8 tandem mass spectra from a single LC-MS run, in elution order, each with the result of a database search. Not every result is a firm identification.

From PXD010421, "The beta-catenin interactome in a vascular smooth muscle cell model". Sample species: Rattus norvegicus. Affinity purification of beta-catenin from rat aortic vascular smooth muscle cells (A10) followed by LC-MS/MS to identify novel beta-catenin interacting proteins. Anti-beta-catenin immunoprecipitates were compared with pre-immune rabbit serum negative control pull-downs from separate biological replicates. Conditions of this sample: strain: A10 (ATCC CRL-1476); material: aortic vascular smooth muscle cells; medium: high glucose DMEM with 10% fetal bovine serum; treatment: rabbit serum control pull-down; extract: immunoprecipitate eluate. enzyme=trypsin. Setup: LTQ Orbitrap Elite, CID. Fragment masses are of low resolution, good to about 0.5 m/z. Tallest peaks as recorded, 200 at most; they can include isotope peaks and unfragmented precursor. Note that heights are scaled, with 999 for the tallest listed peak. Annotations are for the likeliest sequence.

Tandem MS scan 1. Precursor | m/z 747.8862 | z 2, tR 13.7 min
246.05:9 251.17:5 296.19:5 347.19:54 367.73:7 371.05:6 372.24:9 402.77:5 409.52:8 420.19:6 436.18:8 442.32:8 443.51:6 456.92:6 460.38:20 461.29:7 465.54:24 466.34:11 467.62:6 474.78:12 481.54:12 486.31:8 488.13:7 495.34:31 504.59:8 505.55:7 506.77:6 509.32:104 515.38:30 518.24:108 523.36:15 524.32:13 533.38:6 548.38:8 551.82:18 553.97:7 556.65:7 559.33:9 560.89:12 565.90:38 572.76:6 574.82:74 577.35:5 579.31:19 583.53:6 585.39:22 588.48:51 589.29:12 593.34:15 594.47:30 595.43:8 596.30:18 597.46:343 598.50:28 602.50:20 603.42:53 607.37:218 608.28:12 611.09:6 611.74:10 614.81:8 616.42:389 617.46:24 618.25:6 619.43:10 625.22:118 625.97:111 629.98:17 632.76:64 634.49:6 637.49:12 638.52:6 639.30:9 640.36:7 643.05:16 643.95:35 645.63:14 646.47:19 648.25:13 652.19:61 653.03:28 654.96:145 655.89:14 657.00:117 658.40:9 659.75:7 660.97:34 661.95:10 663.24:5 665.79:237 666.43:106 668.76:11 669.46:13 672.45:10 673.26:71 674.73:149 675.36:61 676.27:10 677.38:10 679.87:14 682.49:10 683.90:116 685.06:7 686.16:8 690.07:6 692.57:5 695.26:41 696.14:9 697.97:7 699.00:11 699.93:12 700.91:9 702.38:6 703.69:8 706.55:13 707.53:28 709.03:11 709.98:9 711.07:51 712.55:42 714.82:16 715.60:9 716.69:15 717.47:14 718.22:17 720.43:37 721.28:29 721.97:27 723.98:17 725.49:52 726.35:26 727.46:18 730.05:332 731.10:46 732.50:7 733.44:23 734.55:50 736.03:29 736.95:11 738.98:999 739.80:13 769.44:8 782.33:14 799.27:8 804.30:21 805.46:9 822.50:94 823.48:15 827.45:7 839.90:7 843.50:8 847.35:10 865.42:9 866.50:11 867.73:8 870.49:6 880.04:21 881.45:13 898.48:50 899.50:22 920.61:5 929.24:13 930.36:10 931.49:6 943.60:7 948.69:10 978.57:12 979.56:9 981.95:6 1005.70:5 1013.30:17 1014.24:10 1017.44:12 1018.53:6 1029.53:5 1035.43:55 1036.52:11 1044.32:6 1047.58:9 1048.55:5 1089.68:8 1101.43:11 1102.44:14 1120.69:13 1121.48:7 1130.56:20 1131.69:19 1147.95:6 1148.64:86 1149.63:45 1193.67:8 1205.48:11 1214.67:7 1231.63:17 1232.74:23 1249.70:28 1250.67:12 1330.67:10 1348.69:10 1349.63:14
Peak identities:
y3+	347.19
y4+	460.38
y7+	725.49
y8+	822.50
y12++	654.96
b5+	673.26
b8+	898.48
b9+	1035.43
b9++	518.24
b10+	1148.64
b11+	1249.70
b11++	625.22
b12++	674.73
b9-H2O++	509.32
b10-H2O+	1130.56
b11-H2O++	616.42
b12-H2O++	665.79
y5+ or y11++	597.46
prec-H2O++	738.98
y4+ isotope	461.29
y7+ isotope	726.35
y8+ isotope	823.48
b8+ isotope	899.50
b9+ isotope	1036.52
b10+ isotope	1149.63
b11+ isotope	1250.67
Leading candidate: [+57.0215]-EDSQRPGAHLTVK
Confidence: medium

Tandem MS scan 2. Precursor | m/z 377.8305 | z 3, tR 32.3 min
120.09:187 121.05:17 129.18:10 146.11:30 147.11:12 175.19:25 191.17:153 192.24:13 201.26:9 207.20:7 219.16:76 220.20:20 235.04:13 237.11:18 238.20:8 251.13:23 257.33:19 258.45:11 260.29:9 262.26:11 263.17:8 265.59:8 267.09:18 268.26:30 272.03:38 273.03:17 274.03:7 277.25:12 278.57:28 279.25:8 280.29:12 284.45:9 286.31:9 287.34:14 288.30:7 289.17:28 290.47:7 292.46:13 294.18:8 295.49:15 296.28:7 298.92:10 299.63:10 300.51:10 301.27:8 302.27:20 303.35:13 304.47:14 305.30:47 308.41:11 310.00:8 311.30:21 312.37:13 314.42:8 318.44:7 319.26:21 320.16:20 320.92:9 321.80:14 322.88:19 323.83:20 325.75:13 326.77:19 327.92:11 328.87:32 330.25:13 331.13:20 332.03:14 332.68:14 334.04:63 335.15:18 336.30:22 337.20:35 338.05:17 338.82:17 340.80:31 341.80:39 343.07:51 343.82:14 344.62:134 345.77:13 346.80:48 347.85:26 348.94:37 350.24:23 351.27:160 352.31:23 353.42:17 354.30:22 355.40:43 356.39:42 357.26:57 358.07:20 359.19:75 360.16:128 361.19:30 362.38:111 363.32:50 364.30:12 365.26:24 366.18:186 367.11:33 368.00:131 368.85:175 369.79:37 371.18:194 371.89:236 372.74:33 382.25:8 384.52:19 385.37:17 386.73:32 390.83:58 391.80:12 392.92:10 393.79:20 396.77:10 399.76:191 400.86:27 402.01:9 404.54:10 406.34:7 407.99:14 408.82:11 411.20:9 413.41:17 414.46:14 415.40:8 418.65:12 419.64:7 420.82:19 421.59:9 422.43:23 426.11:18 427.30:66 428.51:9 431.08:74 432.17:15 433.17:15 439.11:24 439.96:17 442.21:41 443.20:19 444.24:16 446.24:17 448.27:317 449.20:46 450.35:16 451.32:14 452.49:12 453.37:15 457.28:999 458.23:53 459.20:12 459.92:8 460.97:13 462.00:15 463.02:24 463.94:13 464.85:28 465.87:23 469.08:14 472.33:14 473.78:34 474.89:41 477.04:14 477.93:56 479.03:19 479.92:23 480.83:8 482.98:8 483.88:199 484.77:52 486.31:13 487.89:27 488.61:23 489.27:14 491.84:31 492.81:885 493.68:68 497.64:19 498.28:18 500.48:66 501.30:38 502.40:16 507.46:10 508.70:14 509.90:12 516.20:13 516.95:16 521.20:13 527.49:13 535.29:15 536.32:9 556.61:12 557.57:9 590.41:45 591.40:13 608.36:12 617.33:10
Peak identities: none made
Leading candidate: no confident match

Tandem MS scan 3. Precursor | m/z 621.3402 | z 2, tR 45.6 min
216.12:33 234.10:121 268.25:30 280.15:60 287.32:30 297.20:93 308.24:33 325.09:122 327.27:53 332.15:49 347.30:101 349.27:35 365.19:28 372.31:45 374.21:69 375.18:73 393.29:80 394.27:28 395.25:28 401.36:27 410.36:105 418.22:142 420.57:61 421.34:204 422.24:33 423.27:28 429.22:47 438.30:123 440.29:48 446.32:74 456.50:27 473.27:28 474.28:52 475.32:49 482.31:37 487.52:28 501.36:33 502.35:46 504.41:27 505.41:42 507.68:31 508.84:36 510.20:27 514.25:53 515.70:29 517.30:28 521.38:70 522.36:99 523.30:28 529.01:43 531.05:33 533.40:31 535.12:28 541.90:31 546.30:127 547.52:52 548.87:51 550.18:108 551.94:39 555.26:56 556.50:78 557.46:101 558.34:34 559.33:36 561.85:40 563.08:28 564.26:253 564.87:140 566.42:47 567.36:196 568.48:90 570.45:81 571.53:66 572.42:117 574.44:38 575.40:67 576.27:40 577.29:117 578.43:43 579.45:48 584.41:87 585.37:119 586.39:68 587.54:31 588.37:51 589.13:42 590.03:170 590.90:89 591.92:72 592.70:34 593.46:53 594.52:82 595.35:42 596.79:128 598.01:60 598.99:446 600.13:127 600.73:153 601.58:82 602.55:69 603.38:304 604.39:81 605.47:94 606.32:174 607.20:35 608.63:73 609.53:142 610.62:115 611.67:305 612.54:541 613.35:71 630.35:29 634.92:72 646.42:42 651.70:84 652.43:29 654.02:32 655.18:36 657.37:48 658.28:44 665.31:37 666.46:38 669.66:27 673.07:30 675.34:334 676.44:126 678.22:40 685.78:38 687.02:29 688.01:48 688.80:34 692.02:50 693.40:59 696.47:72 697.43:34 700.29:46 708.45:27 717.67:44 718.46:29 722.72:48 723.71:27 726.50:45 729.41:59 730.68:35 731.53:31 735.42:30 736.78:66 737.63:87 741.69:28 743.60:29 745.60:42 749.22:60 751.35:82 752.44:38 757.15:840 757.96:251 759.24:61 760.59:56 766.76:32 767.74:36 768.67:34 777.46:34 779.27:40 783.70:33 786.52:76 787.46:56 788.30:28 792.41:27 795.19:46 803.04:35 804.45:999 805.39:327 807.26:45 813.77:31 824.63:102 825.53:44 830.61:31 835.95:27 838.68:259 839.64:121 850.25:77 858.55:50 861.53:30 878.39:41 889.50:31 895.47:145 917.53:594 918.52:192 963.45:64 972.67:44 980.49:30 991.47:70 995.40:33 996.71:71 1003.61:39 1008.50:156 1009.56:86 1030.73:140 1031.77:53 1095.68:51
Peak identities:
y2+	234.10
y3+	347.30
y4+	418.22
y5+	546.30
y6+	675.34
y7+	804.45
y8+	917.53
y9+	1030.73
b3+	325.09
b4+	438.30
b5+	567.36
b6+	696.47
b8+	895.47
b9+	1008.50
b10+	1095.68
y6-H2O+	657.37
a3+	297.20
a4+	410.36
prec-H2O++	612.54
b5+ isotope	568.48
y6+ isotope	676.44
b6+ isotope	697.43
y7+ isotope	805.39
y8+ isotope	918.52
b9+ isotope	1009.56
y9+ isotope	1031.77
Leading candidate: [+57.0215]-GPLLEEQALSK
Confidence: fairly high
Explained intensity: 30% | Cleavages seen: 9 of 10 | Residues the ladder does not order: G1-P2

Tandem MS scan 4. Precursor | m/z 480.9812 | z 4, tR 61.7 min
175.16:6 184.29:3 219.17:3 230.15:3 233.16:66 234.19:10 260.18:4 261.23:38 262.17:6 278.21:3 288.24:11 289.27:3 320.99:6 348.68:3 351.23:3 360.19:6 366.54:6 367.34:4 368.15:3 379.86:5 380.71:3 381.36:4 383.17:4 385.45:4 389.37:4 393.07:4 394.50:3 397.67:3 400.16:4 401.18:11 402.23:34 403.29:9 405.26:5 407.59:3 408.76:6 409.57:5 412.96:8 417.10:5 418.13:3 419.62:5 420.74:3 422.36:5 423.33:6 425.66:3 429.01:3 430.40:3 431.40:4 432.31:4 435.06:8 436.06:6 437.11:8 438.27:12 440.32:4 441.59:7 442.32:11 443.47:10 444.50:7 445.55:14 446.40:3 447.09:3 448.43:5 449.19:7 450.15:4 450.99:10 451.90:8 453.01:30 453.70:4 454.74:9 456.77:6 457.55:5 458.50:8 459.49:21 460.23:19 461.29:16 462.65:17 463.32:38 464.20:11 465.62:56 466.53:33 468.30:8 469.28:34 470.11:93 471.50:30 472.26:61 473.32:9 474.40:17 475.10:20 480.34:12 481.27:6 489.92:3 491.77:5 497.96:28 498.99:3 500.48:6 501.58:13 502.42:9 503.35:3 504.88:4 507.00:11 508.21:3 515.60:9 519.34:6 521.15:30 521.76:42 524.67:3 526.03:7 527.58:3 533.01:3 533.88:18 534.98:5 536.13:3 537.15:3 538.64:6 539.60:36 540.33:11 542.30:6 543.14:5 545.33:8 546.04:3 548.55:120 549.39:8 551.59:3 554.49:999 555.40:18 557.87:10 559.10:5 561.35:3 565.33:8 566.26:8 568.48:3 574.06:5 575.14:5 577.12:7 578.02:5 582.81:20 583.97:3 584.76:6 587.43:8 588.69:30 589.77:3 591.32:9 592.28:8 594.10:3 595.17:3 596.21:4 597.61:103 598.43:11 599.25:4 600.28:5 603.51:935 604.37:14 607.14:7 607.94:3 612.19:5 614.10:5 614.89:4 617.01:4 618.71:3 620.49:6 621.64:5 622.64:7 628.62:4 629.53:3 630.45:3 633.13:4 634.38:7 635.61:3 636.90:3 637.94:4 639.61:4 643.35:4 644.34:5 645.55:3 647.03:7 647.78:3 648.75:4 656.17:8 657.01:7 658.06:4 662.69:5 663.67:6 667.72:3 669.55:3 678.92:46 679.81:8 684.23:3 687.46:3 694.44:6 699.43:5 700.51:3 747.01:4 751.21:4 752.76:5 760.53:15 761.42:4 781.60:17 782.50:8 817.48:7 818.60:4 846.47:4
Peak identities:
y3+	402.23
y14+++	554.49
b2+	261.23
b12++	678.92
a2+	233.16
y15-H2O+++ or y15-NH3+++	597.61
y15+++ or y9++	603.51
y3+ isotope	403.29
Leading candidate: IFVGGIKEDTEEYNLR plus a calcium ion in place of two protons (+37.947 Da), site not determined
Confidence: fairly high

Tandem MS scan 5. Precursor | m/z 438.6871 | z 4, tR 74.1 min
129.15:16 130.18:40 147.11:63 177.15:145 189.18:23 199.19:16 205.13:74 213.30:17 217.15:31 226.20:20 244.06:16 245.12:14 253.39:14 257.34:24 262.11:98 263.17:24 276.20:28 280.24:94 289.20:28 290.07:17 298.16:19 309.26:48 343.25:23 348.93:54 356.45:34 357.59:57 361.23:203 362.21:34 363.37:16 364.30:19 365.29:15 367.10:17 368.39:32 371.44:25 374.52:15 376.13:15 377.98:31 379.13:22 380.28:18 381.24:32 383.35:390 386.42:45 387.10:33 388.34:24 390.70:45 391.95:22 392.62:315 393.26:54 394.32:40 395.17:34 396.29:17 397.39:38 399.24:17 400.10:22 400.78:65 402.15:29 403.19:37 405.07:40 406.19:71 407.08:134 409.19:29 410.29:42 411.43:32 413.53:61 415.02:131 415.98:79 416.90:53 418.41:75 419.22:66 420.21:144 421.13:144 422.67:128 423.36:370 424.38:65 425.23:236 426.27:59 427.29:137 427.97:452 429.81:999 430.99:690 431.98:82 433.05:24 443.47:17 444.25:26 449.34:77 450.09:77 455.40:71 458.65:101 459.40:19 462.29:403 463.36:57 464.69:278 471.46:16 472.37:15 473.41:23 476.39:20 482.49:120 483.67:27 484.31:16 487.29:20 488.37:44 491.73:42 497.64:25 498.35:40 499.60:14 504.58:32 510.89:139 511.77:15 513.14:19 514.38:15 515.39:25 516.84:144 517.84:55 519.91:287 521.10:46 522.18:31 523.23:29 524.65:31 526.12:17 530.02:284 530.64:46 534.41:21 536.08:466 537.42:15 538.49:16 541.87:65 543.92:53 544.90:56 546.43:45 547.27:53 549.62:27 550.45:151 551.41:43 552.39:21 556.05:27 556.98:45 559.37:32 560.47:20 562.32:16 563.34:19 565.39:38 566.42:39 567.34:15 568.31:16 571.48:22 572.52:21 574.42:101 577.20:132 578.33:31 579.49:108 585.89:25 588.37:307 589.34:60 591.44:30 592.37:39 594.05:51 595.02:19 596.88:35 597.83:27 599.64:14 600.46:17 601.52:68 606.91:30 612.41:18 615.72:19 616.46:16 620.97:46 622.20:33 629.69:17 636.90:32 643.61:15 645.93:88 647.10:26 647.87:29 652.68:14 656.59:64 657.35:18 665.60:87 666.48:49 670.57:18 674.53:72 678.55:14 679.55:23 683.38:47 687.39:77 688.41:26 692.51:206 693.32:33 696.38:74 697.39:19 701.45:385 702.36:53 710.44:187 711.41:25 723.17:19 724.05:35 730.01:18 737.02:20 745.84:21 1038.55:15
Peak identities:
y1+	147.11
y2+	262.11
y3+	361.23
y4+	462.29
y5+	577.20
y7++	415.02
y11++	665.60
y13+++	516.84
b2+	205.13
b3+	276.20
b4+	423.36
b9++	519.91
b10++	588.37
b11++	645.93
b10-H2O++	579.49
a2+	177.15
b9-H2O++ or y13-H2O+++	510.89
y3+ isotope	362.21
b4+ isotope	424.38
y4+ isotope	463.36
y5+ isotope	578.33
Leading candidate: GFAFVTFDDHDTVDK with a calcium ion in place of two protons (+37.947 Da); the site is not settled
Confidence: fairly high

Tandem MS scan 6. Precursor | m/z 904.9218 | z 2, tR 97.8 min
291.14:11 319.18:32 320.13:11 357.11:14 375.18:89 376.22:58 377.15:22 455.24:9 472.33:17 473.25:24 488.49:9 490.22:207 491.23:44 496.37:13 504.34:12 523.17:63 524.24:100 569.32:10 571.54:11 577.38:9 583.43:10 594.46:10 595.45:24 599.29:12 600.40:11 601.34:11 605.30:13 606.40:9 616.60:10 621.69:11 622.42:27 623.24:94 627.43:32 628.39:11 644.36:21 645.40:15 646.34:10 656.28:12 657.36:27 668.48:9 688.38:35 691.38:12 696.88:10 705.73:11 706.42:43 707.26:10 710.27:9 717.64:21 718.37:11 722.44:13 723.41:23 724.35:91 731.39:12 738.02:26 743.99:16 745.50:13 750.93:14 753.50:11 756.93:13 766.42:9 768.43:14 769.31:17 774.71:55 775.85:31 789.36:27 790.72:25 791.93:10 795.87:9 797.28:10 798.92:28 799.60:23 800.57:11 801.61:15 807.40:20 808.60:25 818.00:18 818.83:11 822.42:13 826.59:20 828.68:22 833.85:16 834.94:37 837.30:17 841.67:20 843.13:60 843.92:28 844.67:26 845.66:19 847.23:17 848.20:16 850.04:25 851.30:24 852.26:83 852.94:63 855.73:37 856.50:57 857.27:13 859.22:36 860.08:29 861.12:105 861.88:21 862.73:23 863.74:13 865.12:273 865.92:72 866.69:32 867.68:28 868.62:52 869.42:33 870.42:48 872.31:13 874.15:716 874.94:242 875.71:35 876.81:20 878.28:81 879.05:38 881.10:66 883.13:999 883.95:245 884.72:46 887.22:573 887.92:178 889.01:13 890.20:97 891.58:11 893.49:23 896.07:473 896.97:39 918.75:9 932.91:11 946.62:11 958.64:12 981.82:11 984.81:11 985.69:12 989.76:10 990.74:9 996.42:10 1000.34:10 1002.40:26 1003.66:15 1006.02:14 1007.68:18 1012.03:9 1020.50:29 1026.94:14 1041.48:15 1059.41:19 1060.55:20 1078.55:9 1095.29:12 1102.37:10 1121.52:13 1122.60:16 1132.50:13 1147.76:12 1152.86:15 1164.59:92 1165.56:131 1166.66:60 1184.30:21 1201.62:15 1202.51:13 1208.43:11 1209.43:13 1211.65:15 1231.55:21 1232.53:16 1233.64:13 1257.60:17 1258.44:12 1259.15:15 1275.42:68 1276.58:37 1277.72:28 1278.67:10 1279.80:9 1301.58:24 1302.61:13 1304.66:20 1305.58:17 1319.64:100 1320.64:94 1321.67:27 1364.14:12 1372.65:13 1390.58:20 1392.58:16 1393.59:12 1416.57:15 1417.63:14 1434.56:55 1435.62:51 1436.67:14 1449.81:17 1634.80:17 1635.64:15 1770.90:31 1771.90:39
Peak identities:
y3+	375.18
y4+	490.22
y6+	706.42
b9+	1002.40
b12+	1319.64
b13+	1434.56
y4-NH3+	473.25
y7-H2O+	789.36
b12-H2O+	1301.58
prec-H2O++	896.07
y4+ isotope	491.23
y6+ isotope	707.26
b12-H2O+ isotope	1302.61
b12+ isotope	1320.64
Leading candidate: LFIGGLSFETTDDSLR with a calcium ion in place of two protons (+37.947 Da); the site is not settled
Confidence: low

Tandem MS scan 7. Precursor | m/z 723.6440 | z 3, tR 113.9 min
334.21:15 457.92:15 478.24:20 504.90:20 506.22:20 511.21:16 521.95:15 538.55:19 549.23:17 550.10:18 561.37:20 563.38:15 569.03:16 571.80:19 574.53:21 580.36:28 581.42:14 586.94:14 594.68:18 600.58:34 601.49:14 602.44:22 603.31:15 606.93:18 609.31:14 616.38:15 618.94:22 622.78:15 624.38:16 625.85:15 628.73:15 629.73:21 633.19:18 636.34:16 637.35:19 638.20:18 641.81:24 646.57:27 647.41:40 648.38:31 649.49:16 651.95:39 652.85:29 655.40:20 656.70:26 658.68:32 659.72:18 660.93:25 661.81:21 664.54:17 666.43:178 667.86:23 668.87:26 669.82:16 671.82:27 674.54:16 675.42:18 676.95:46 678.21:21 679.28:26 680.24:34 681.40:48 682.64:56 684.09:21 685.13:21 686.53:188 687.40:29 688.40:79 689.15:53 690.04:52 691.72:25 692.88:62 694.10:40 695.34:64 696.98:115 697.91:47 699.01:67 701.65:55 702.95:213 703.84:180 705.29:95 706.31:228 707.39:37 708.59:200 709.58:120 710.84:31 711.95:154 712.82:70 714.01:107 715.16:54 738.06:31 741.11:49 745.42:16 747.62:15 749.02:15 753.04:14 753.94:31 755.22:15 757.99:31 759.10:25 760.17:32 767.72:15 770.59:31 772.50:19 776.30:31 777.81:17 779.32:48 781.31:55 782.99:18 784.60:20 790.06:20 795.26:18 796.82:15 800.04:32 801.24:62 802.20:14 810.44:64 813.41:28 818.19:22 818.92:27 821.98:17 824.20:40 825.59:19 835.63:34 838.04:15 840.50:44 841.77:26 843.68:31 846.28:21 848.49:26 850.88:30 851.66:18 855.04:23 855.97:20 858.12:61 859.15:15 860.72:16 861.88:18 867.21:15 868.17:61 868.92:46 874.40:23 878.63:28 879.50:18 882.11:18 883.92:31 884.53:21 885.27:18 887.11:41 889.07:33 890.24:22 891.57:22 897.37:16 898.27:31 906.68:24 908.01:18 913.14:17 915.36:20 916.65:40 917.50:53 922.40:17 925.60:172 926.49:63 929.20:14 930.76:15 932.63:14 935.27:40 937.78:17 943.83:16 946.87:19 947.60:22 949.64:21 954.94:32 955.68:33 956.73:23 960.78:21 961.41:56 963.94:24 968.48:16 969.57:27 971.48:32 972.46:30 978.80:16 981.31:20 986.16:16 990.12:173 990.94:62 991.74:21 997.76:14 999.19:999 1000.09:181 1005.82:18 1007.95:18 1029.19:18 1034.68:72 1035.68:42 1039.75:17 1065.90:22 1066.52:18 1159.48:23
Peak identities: none made
Leading candidate: unknown

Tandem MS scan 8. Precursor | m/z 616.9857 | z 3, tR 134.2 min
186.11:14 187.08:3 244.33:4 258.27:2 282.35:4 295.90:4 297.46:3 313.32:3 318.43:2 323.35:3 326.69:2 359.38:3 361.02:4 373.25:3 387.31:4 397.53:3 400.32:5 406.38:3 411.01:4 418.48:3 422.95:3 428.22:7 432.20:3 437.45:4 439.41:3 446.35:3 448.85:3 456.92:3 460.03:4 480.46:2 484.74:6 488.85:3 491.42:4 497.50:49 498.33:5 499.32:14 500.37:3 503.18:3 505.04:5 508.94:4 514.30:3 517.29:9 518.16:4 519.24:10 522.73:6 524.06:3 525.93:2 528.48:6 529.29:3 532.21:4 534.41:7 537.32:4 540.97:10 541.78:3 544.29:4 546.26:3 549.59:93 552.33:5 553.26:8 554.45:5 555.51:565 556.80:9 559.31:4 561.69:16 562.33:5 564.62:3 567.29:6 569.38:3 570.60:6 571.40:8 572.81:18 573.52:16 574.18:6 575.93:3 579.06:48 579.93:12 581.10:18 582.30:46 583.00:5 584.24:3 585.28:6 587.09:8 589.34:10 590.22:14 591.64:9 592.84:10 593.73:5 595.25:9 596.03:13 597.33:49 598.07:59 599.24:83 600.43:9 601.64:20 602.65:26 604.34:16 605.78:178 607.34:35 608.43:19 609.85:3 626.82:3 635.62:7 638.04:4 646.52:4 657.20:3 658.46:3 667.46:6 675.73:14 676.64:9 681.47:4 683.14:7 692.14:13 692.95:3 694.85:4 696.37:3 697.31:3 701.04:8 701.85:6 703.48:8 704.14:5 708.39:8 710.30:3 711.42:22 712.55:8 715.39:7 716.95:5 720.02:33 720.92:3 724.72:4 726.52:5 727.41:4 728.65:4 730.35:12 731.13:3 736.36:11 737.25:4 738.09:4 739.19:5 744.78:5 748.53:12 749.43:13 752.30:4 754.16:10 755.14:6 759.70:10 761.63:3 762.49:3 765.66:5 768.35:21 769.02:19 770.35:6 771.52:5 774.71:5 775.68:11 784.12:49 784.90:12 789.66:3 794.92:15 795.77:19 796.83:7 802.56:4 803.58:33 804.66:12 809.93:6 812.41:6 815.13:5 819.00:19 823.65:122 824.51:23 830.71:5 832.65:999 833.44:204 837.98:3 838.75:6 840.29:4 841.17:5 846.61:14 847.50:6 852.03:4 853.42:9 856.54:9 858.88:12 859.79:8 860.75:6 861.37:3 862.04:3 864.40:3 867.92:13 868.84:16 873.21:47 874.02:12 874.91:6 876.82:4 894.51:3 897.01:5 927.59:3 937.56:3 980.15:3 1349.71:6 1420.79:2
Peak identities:
y14++	784.12
y15++	832.65
b11++	599.24
b13++	711.42
b14++	768.35
b15++	803.58
y15-H2O++	823.65
Leading candidate: NAPAIIFIDELDAIAPK and a calcium ion in place of two protons (+37.947 Da), position not fixed by the fragments
Confidence: fairly high